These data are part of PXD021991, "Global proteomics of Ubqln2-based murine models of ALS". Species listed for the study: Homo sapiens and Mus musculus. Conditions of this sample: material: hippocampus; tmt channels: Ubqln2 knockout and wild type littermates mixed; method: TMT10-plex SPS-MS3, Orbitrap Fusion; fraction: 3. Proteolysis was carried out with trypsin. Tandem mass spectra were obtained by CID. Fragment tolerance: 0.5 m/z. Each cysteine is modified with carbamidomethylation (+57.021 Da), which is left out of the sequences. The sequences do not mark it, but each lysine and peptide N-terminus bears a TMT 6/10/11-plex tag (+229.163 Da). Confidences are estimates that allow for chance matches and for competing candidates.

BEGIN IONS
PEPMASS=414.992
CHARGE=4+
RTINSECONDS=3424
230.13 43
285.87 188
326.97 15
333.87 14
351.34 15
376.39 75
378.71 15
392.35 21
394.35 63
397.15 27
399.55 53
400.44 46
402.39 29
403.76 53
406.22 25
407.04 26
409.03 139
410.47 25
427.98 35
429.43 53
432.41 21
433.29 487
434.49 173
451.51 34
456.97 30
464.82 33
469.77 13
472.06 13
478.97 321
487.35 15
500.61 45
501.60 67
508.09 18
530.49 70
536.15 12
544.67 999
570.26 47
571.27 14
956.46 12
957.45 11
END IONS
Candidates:
- RPCLTVMHGK (99%)
Elemental formula: C66[13C]8H127N19[15N]2O17S2 | Theoretical neutral mass: 1655.9369 Da | Bond coverage: 6 of 9 | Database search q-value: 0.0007 | Measured neutral mass: 1655.939 Da | Stretches of unproven order: R1-L4
Fragment assignments: y1 +K = 376.39 | y2 +G = 433.29 | y3 +H = 570.26 | y3++ = 285.87 | y6++ +TVM = 451.51 | b5++ = 429.43 | b6++ +V = 478.97 | b7++ +M = 544.67 | b8+++ +H = 409.03 | y3 iso1 = 571.27